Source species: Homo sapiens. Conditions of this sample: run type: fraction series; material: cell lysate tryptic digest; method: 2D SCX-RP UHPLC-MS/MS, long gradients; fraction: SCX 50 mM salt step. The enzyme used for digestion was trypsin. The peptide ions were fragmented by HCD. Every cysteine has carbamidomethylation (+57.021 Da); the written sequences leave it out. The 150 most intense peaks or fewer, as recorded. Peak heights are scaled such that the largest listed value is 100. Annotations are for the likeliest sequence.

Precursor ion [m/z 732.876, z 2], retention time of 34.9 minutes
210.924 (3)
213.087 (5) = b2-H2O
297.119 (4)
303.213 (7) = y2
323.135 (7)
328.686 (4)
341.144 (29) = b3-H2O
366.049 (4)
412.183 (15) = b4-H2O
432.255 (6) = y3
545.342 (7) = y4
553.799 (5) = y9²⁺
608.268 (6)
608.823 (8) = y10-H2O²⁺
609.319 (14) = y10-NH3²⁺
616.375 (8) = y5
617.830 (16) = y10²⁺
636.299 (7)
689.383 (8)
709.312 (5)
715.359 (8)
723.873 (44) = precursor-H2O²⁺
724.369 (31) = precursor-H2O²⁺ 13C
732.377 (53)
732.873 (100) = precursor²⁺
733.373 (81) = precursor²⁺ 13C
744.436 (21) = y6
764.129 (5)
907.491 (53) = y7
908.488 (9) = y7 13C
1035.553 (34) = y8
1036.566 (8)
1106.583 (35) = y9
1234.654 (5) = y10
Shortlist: {"ETQAQYQALERK": "firm"}
PTMs: none
Formula: C62H101N19O22
Share of listed intensity explained: 81%
Backbone bonds with an ion: 9 of 11
Residues whose order the peaks leave open: E1-T2, R11-K12